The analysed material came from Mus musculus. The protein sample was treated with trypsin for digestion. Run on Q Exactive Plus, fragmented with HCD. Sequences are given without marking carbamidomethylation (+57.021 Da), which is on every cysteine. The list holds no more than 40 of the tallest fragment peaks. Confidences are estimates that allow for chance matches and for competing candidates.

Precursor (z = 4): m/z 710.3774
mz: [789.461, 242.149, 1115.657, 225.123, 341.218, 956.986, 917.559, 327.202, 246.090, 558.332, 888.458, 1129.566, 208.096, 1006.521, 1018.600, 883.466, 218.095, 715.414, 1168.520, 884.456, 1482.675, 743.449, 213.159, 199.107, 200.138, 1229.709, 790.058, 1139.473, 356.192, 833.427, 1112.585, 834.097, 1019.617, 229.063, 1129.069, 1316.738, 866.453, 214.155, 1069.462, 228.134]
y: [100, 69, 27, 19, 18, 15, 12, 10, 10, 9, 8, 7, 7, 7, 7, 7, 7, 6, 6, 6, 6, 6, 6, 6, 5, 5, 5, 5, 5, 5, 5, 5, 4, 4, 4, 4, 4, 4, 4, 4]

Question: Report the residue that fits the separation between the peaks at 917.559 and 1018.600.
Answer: The two peaks differ by 101.041; this matches threonine (T), residue mass 101.048.

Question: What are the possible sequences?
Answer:
- IQVLQNMVHCADLSNPTKPLQLYR - 0.99

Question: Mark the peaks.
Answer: 789.461 y6 | 242.149 b2 | 1115.657 y9 | 225.123 b2-NH3 | 341.218 b3 | 956.986 y16++ | 917.559 y7 | 327.202 int(PTK) | 246.090 int(NM) | 558.332 y9++ | 888.458 y15++ | 1129.566 y19++ isotope | 1006.521 y17++ | 1018.600 y8 | 218.095 int(NM-CO) | 715.414 y12++ | 213.159 int(VL) | 199.107 int(PT) | 200.138 int(QV-CO) | 1229.709 y10 | 356.192 int(LQN) | 833.427 y21+++ | 1129.069 y19++ | 1316.738 y11 | 866.453 y22+++ | 214.155 a2 | 228.134 int(QV)

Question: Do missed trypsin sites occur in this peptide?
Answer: No missed cleavages.

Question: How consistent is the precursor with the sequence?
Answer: From the calculated m/z, 710.3743, an error of +4.4 ppm follows.

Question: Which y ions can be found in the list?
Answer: y6, y7, y8, y9, y10, y11, y12, y15, y16, y17, y19, y21 and y22.